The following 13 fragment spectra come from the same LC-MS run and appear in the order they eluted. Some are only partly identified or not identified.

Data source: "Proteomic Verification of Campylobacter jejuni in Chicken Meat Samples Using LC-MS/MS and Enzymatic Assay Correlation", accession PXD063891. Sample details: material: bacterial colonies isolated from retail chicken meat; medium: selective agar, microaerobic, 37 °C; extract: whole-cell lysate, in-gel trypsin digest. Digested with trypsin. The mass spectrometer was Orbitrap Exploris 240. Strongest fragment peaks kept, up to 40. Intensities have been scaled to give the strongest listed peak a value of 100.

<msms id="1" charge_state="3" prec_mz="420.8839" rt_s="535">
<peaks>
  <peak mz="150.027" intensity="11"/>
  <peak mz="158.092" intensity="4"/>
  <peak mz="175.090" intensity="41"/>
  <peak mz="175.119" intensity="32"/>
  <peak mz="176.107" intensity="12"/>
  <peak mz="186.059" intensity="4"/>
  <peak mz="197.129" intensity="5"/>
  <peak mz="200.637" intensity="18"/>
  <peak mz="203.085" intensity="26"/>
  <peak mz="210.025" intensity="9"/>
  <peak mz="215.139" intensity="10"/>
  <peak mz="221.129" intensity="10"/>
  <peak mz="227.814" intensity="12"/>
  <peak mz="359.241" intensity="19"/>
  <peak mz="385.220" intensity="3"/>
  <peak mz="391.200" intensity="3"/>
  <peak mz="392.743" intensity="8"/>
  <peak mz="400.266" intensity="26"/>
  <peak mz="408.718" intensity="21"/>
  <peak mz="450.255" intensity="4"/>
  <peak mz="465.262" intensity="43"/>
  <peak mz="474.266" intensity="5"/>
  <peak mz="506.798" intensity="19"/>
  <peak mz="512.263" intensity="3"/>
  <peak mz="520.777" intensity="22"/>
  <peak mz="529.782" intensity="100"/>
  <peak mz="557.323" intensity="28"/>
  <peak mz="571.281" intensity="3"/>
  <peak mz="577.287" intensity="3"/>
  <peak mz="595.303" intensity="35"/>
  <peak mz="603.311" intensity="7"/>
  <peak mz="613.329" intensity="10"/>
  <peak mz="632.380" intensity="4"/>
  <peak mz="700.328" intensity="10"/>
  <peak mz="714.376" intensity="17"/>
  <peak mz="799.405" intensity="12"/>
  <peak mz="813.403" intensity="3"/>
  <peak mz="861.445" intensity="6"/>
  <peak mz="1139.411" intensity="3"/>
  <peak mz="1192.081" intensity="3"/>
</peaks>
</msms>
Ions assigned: 175.119: y1 +R; 359.241: y3 +LA; 474.266: y4 +D; 603.311: y5 +E; 408.718: y7++ +GR; 465.262: y8++ +I; 529.782: y9++ +E; 595.303: y10++ +M; 203.085: b2 +AM; 158.092: y1-NH3; 799.405: y7-NH3; 520.777: y9-H2O++; 175.090: a2
Matches:
  AMEIGREDLAR (prob. 0.99)
Precursor error: +0.5 ppm; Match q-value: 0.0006

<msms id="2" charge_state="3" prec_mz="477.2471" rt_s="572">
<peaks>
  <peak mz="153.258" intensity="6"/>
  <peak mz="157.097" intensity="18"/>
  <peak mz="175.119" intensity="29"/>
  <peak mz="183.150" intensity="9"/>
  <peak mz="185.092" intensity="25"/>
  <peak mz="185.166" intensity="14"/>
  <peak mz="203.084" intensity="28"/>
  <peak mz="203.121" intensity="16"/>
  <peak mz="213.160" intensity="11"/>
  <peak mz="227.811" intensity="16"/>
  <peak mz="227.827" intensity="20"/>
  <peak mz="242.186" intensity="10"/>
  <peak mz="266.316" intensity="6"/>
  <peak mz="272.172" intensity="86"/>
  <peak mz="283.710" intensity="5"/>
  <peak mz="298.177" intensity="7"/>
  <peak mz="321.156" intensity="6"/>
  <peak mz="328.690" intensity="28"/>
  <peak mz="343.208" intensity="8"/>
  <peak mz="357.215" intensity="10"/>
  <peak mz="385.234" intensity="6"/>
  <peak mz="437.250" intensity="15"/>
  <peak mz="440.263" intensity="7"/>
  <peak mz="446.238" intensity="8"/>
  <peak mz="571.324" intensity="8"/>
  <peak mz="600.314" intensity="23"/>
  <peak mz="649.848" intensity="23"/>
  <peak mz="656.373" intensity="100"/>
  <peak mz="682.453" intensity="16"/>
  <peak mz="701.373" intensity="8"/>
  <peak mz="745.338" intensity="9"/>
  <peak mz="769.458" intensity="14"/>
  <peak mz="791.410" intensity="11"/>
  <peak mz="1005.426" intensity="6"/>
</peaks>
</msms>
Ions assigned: 175.119: y1 +R; 437.250: y3 +VY; 600.314: y4 +Y; 649.848: y11++; 321.156: y2-NH3; 203.121: a2
Matches:
  MVDRGGLTYVYR (prob. 0.90)
Precursor error: +0.8 ppm; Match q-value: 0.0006

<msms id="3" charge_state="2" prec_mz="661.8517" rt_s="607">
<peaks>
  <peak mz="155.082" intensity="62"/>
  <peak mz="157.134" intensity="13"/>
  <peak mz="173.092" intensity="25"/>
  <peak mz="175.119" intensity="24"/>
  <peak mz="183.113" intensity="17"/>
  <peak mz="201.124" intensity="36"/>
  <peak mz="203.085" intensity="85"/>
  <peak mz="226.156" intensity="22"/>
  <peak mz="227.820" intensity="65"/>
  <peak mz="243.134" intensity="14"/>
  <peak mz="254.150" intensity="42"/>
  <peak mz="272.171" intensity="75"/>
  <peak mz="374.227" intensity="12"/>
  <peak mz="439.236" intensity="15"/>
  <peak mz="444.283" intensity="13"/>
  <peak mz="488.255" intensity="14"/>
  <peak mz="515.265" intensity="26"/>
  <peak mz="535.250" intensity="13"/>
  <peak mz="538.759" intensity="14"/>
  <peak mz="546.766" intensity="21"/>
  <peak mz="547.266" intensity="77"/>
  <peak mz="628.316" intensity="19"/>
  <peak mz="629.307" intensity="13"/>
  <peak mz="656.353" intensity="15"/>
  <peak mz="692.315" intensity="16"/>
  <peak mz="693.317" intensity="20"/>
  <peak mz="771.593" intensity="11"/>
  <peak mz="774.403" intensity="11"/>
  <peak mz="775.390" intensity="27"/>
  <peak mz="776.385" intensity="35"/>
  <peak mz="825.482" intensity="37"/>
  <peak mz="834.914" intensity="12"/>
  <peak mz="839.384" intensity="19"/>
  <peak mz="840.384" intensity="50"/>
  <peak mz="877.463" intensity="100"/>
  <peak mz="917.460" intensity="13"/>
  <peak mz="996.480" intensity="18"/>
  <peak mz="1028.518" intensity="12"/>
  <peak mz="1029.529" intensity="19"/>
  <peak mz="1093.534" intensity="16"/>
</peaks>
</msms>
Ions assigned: 175.119: y1 +R; 272.171: y2 +P; 243.134: b2 +EL
Matches:
  ELIESAPVPDPR (prob. 0.90)
Precursor error: +0.8 ppm; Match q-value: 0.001

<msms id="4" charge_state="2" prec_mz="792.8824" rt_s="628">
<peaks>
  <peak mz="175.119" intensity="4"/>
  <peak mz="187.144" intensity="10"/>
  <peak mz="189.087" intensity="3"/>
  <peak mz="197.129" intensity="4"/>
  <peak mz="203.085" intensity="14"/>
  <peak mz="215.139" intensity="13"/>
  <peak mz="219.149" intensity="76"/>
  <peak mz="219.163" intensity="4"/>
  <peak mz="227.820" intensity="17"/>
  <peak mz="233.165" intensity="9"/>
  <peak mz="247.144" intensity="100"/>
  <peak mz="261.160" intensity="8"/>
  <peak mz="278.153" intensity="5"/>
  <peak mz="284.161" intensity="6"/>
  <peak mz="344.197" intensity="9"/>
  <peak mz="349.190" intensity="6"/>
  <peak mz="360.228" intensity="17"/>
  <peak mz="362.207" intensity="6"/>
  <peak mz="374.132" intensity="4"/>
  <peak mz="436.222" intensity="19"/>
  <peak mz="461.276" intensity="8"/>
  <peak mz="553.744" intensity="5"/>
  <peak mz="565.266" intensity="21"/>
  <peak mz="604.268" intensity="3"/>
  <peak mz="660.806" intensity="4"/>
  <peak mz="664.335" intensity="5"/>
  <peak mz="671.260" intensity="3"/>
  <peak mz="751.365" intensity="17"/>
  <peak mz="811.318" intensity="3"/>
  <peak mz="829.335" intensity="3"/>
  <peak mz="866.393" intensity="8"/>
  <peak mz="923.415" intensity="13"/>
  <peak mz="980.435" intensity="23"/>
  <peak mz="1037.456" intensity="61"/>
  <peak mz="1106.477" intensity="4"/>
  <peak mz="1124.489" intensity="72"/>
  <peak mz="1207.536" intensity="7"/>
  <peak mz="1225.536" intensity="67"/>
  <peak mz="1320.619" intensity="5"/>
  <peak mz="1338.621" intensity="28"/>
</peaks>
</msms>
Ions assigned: 278.153: y2 +MK; 349.190: y3 +A; 436.222: y4 +S; 565.266: y5 +E; 664.335: y6 +V; 751.365: y7 +S; 866.393: y8 +D; 923.415: y9 +G; 980.435: y10 +G; 1037.456: y11 +G; 1124.489: y12 +S; 1225.536: y13 +T; 1338.621: y14 +L; 247.144: b2 +VF; 360.228: b3 +L; 461.276: b4 +T; 1106.477: y12-H2O; 553.744: y12-H2O++; 1207.536: y13-H2O; 604.268: y13-H2O++; 1320.619: y14-H2O; 660.806: y14-H2O++; 219.149: a2; 187.144: internal LT-CO; 189.087: internal TS; 197.129: internal LT-H2O; 203.085: internal AM; 215.139: internal LT; 233.165: internal FL-CO; 261.160: internal FL; 344.197: internal FLT-H2O; 362.207: internal FLT
Matches:
  VFLTSGGGDSVESAMK (prob. 0.99)
Precursor error: +0.1 ppm; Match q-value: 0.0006

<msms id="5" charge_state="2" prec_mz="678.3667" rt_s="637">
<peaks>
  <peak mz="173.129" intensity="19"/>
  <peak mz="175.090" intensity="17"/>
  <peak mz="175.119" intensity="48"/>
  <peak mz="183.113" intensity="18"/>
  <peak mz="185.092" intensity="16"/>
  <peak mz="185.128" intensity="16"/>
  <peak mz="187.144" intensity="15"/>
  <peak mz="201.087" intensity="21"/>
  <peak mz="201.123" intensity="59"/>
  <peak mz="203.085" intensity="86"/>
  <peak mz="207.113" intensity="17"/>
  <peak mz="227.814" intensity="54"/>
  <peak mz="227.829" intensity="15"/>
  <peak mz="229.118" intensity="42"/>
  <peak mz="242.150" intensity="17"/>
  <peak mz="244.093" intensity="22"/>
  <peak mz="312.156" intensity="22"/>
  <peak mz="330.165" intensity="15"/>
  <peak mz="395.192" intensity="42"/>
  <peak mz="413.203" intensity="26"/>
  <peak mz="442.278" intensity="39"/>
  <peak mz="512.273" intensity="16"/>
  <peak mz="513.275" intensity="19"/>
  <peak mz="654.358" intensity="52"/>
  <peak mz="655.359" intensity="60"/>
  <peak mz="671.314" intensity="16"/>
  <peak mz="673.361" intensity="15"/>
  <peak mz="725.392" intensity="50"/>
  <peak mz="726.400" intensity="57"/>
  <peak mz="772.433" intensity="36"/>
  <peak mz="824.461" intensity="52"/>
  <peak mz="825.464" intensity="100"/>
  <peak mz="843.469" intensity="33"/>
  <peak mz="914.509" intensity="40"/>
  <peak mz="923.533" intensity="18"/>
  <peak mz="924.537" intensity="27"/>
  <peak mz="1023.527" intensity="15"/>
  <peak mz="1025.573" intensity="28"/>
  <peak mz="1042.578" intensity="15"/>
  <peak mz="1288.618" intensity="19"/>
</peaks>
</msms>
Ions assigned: 175.119: y1 +R; 673.361: y6; 772.433: y7 +V; 843.469: y8 +A; 914.509: y9 +A; 201.087: b2 +EA; 655.359: y6-H2O; 825.464: y8-H2O; 242.150: internal AAV
Matches:
  EALQAAVNDVVAR (prob. 0.99)
Precursor error: -1.2 ppm; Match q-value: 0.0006

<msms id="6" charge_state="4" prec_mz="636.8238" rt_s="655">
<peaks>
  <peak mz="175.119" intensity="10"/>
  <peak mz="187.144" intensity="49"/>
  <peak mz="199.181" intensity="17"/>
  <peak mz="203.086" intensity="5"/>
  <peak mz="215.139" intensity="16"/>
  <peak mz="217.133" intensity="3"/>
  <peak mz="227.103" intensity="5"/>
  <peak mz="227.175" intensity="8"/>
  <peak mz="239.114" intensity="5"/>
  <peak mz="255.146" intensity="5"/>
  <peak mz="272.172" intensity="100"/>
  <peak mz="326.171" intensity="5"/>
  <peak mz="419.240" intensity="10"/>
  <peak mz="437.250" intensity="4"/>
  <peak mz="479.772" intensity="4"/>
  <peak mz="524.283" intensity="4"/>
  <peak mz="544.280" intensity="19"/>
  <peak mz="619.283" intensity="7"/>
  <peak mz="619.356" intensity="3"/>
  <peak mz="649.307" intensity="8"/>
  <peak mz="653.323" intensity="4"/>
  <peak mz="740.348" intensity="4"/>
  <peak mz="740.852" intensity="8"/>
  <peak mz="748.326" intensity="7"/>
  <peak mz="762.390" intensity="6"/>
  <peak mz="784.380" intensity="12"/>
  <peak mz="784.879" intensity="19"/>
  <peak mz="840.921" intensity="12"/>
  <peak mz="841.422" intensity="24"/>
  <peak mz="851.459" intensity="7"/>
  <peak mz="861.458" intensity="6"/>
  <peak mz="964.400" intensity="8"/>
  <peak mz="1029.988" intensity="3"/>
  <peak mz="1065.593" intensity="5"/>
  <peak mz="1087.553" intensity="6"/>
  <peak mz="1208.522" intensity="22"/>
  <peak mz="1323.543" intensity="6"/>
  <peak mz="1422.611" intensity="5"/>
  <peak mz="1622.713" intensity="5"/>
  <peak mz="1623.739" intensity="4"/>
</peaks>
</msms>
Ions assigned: 175.119: y1 +R; 272.172: y2 +P; 740.348: y12++; 215.139: b2 +TL; 1065.593: b10; 255.146: y2-NH3; 187.144: a2; 227.103: internal EP; 239.114: internal TH; 437.250: internal VVTH; 619.283: internal PYSRD
Matches:
  TLVVTHSIVDPFTDEPYSRDPR (prob. 0.60)

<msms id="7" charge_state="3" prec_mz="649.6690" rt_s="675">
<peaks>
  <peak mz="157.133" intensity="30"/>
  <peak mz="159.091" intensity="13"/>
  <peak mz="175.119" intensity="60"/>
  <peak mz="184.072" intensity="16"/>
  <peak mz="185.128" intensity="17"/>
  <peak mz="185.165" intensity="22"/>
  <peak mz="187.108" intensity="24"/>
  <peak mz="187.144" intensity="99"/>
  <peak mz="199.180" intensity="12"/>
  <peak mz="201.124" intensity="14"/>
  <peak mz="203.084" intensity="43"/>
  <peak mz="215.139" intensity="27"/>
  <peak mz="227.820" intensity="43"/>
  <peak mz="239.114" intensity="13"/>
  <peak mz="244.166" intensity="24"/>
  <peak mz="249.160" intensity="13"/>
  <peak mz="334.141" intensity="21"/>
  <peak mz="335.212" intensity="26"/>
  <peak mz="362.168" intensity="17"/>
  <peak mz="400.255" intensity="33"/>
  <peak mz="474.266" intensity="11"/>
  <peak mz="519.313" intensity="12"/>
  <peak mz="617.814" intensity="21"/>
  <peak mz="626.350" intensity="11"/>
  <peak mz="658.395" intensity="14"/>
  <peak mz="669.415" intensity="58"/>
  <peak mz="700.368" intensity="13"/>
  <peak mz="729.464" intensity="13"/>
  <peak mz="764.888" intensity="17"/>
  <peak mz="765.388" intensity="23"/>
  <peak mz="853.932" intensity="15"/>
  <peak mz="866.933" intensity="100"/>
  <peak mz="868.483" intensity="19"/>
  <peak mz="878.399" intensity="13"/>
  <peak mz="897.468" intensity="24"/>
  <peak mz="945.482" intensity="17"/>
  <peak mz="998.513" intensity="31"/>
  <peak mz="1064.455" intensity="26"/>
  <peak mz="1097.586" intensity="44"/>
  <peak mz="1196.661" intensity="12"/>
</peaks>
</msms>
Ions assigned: 175.119: y1 +R; 669.415: y5; 335.212: y5++; 700.368: y11++; 764.888: y12++ +E; 866.933: y14++ +GF; 215.139: b2 +TI; 187.144: a2; 244.166: a3; 334.141: internal GFE; 765.388: y12++ isotope
Matches:
  TIGFEYMHIADPLQRR (prob. 0.90)
Precursor error: +1.0 ppm; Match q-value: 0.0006
Probable second peptide in the scan: GSGAFGEFVVTGDVSKYTK (3+), giving 626.350: y5; 897.468: y8; 998.513: y9; 1097.586: y10

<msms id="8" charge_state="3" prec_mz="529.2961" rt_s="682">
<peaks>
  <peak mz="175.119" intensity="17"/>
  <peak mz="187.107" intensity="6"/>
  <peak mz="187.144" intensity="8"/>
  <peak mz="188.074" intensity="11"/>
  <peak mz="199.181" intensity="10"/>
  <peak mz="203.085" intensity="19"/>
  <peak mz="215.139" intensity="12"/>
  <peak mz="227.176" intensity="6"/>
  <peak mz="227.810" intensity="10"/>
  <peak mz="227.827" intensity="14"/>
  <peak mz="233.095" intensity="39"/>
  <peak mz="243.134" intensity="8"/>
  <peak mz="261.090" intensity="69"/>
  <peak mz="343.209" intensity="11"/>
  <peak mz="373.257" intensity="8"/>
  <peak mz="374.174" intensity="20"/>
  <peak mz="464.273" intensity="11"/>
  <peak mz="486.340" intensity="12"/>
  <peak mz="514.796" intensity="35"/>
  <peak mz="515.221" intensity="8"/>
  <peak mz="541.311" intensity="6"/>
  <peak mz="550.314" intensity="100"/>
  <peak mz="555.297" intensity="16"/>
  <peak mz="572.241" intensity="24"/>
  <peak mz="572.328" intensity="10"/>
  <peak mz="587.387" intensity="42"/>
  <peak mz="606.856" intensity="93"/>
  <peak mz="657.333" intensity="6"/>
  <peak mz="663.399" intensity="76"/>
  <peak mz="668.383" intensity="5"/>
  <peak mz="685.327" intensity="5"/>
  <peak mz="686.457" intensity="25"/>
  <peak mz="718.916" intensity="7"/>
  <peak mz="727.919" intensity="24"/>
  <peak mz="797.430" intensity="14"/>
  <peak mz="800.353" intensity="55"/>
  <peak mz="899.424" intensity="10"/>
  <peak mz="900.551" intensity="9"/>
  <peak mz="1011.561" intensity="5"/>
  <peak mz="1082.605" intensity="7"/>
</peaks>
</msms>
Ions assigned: 175.119: y1 +R; 572.328: y5; 343.209: y6++ +I; 464.273: y8++ +IE; 514.796: y9++ +T; 550.314: y10++ +A; 606.856: y11++ +L; 663.399: y12++ +L; 727.919: y13++ +E; 261.090: b2 +ME; 374.174: b3 +L; 555.297: y5-NH3; 668.383: y6-NH3; 797.430: y7-NH3; 1011.561: y9-NH3; 1082.605: y10-NH3; 541.311: y10-H2O++; 718.916: y13-H2O++; 233.095: a2; 187.144: internal TI-CO; 199.181: internal LL-CO; 215.139: internal TI; 227.176: internal LL; 243.134: internal EL
Matches:
  MELLATIEIPRGSR (prob. 0.99)
Precursor error: +0.4 ppm; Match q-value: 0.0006

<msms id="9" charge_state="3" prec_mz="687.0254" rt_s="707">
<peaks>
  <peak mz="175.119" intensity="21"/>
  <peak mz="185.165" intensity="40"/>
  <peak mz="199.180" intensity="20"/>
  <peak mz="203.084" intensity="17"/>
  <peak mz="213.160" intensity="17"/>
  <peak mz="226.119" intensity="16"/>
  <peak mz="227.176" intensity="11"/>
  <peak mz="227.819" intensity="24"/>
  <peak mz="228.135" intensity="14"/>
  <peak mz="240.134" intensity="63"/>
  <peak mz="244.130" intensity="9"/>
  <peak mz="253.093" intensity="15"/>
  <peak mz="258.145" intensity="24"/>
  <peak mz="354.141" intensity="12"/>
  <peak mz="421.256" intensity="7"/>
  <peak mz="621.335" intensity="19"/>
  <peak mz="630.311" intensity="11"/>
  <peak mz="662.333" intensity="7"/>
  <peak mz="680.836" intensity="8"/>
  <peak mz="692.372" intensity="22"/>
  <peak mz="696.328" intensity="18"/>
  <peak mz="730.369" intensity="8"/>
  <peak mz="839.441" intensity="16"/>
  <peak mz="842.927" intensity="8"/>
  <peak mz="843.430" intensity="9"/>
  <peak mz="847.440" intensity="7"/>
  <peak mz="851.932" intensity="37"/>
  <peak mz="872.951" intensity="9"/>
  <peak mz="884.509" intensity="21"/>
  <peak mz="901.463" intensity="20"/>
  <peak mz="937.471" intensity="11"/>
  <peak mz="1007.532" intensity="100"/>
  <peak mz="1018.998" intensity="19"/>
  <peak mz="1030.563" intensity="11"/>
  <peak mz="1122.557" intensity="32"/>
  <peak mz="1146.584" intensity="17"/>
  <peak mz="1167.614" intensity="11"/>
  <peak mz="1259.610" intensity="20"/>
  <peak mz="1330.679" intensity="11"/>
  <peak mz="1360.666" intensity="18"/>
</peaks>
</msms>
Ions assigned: 175.119: y1 +R; 421.256: y3 +FV; 621.335: y5 +AE; 692.372: y6 +A; 839.441: y7 +F; 1007.532: y9 +PA; 1122.557: y10 +D; 1259.610: y11 +H; 630.311: y11++; 1360.666: y12 +T; 680.836: y12++; 730.369: y13++ +V; 851.932: y16++ +GSV; 901.463: y17++ +V; 258.145: b3 +GSL; 842.927: y16-H2O++; 240.134: b3-H2O; 185.165: internal LV-CO; 213.160: internal LV; 226.119: internal VGS-H2O; 244.130: internal VGS; 253.093: internal HD; 354.141: internal THD; 843.430: y16-H2O++ isotope
Matches:
  GSLVGSVVTHDPAFAAEFVR (prob. 0.99)
Precursor error: +0.5 ppm; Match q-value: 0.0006

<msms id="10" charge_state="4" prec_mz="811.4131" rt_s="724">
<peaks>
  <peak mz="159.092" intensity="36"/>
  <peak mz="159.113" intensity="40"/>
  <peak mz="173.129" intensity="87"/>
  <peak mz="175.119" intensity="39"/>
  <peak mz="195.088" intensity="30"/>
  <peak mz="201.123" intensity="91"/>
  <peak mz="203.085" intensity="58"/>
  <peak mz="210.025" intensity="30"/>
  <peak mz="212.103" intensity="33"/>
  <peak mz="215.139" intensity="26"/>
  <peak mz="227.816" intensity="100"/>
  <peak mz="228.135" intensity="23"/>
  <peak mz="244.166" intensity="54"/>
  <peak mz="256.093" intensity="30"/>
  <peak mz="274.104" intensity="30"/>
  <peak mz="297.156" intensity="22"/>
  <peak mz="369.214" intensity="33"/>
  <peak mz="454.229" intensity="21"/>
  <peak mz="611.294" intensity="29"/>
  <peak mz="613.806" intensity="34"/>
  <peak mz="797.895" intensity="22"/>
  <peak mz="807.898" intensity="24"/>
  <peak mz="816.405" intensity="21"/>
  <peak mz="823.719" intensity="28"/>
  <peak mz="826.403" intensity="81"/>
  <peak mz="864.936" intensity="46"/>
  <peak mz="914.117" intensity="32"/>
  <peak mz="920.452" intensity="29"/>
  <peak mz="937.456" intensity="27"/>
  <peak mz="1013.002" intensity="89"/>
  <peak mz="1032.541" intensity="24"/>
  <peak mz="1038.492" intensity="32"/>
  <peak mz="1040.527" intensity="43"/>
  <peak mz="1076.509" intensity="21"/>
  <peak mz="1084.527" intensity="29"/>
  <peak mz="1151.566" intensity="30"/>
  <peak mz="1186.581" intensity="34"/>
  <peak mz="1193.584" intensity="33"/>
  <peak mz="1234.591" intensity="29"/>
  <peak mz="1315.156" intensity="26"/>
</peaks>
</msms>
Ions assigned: 244.166: y2 +PK; 1186.581: y20++; 1315.156: y23++ +GSL; 201.123: b2 +SL; 1040.527: y8-NH3; 1234.591: y21-NH3++; 369.214: b4-H2O; 1084.527: b21-H2O++; 173.129: a2; 256.093: internal GSE-H2O; 274.104: internal GSE; 159.092: immonium W
Matches:
  SLVSVQGSLAMFAIHHYGSEAQKEEWLPK (prob. 0.60)

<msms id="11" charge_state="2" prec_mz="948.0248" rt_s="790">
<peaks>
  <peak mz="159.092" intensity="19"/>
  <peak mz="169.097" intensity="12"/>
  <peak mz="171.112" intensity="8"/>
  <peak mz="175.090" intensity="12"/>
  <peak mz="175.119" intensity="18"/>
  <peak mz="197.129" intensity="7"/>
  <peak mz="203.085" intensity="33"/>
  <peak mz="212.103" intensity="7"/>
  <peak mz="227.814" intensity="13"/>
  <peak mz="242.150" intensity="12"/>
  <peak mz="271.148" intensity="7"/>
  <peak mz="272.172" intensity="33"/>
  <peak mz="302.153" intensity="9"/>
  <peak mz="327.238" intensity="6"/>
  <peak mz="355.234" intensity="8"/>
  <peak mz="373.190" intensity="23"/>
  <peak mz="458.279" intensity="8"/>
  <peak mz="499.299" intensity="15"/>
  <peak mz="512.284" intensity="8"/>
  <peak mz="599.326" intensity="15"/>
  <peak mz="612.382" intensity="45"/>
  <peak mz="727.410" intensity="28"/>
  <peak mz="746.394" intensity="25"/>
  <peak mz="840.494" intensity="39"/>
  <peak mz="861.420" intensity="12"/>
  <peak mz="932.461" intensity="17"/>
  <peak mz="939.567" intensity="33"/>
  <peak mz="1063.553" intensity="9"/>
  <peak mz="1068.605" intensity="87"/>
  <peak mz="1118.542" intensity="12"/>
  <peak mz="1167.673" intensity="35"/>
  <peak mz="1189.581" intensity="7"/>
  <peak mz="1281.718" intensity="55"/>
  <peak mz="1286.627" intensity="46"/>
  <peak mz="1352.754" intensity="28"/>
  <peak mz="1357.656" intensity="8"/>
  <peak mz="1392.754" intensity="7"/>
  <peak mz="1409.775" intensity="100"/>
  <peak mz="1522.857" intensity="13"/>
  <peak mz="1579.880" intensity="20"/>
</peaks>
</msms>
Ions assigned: 175.119: y1 +R; 272.172: y2 +P; 499.299: y4 +NI; 612.382: y5 +I; 727.410: y6 +D; 840.494: y7 +I; 939.567: y8 +V; 1068.605: y9 +E; 1167.673: y10 +V; 1281.718: y11 +N; 1352.754: y12 +A; 1409.775: y13 +G; 1522.857: y14 +L; 1579.880: y15 +G; 203.085: b2 +MA; 373.190: b4 +LG; 1392.754: y13-NH3; 175.090: a2; 171.112: internal LG; 242.150: internal ALG; 355.234: internal ALGL
Matches:
  MALGLGANVEVIDINIPR (prob. 0.99)
Precursor error: +0.2 ppm; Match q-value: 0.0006

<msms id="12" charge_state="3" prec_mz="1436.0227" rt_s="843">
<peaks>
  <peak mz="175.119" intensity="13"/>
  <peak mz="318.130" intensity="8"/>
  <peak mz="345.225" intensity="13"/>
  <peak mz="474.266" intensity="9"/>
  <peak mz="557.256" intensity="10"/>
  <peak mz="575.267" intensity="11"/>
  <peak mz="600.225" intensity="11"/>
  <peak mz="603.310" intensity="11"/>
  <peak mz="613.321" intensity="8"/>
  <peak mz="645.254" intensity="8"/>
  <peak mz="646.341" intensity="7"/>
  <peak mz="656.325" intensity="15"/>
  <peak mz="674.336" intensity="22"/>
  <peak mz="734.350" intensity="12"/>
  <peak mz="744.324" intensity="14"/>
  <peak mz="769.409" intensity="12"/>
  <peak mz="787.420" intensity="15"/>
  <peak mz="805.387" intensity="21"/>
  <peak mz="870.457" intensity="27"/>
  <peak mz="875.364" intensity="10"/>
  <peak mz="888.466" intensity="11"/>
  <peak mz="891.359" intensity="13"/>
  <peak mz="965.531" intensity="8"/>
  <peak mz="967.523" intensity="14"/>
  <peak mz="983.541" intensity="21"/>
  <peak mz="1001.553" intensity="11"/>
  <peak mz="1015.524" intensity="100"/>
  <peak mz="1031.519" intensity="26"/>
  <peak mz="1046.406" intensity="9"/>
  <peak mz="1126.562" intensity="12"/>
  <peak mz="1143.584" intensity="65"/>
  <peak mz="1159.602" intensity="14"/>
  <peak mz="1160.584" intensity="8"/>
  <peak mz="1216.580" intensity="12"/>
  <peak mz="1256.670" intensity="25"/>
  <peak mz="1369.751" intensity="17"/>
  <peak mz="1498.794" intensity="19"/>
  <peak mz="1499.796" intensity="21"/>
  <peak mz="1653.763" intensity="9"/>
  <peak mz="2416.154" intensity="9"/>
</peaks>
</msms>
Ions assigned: 175.119: y1 +R; 345.225: y3 +GL; 474.266: y4 +E; 603.310: y5 +E; 734.350: y6 +M; 805.387: y7 +A; 1015.524: y9 +PI; 1143.584: y10 +Q; 1256.670: y11 +I; 1369.751: y12 +L; 1498.794: y13 +E; 318.130: b3 +TTD; 575.267: b6 +VTG; 674.336: b7 +V; 787.420: b8 +I; 888.466: b9 +T; 1001.553: b10 +L; 1126.562: y10-NH3; 557.256: b6-H2O; 656.325: b7-H2O; 769.409: b8-H2O; 870.457: b9-H2O; 983.541: b10-H2O; 646.341: a7; 600.225: internal PGDNTD; 645.254: internal PEGTEM; 1499.796: y13 isotope
Matches:
  TTDVTGVITLPEGTEMVMPGDNTDM[Oxidation]SVELIQPIAMEEGLR (prob. 0.35)
  TTDVTGVITLPEGTEMVM[Oxidation]PGDNTDMSVELIQPIAMEEGLR (prob. 0.30)
  TTDVTGVITLPEGTEM[Oxidation]VMPGDNTDMSVELIQPIAMEEGLR (prob. 0.25)

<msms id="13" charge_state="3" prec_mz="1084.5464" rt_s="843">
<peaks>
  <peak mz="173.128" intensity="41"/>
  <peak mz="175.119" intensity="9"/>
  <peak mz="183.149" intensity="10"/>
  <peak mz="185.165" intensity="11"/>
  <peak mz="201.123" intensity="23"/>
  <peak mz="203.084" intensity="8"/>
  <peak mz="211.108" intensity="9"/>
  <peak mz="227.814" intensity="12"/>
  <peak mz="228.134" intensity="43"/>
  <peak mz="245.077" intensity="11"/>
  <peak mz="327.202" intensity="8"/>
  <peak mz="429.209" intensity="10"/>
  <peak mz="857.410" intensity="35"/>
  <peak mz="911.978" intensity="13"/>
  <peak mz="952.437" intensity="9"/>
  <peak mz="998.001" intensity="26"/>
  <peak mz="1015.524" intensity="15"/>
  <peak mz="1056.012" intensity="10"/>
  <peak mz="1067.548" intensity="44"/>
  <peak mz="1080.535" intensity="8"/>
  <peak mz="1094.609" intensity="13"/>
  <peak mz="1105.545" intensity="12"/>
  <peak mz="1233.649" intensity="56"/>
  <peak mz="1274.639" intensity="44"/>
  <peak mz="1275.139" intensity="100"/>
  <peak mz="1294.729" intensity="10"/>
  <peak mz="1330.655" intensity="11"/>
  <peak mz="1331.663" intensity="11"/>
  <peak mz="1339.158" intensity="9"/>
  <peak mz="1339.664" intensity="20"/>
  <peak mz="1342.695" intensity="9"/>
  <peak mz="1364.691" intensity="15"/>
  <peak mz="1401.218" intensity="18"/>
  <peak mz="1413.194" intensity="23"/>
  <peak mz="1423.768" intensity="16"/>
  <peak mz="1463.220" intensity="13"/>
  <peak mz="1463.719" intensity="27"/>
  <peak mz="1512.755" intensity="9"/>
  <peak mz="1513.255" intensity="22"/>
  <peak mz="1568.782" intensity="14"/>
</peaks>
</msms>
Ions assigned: 175.119: y1 +R; 911.978: y16++; 998.001: y18++ +GD; 1274.639: y23++; 1339.158: y24++ +E; 1463.220: y26++ +TF; 1512.755: y27++ +V; 228.134: b2 +VQ; 327.202: b3 +V; 1330.655: y24-NH3++; 211.108: b2-NH3; 1275.139: y23++ isotope; 1339.664: y24++ isotope; 1463.719: y26++ isotope; 1513.255: y27++ isotope
Matches:
  VQVTFEPLEVDGDTIYEFENAITGGRVPR (prob. 0.90)
Precursor error: +0.8 ppm; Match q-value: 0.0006